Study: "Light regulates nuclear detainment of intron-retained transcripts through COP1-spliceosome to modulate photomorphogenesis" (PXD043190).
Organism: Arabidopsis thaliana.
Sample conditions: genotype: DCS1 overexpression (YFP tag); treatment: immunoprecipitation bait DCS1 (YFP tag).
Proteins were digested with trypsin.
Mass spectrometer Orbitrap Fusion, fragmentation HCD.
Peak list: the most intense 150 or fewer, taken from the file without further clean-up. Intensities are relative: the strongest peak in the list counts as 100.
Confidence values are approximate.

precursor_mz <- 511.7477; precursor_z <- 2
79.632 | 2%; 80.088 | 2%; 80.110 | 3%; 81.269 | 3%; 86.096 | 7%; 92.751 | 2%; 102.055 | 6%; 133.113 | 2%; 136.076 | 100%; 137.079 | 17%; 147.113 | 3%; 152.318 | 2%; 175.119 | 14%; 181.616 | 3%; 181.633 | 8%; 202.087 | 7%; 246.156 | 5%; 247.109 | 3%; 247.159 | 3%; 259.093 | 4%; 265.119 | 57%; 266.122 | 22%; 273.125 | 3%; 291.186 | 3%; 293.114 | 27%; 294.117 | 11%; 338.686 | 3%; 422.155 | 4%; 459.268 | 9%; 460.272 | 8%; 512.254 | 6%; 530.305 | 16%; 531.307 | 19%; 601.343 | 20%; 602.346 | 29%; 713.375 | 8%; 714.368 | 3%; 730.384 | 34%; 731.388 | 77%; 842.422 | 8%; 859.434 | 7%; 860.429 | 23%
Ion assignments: 102.055 -> Imm-E, 136.076 -> Imm-Y, 137.079 -> Imm-Y 13C, 175.119 -> y1, 246.156 -> y2, 259.093 -> int EE, 265.119 -> a2, 266.122 -> a2 13C, 293.114 -> b2, 294.117 -> b2 13C, 422.155 -> b3, 459.268 -> y4, 530.305 -> y5, 601.343 -> y6, 730.384 -> y7, 859.434 -> y8
Rank 1: YEEAANVAR (high)
Theoretical neutral mass: 1021.4829 Da
Mass error: -2.0 ppm
Order taken from the database: N6-V7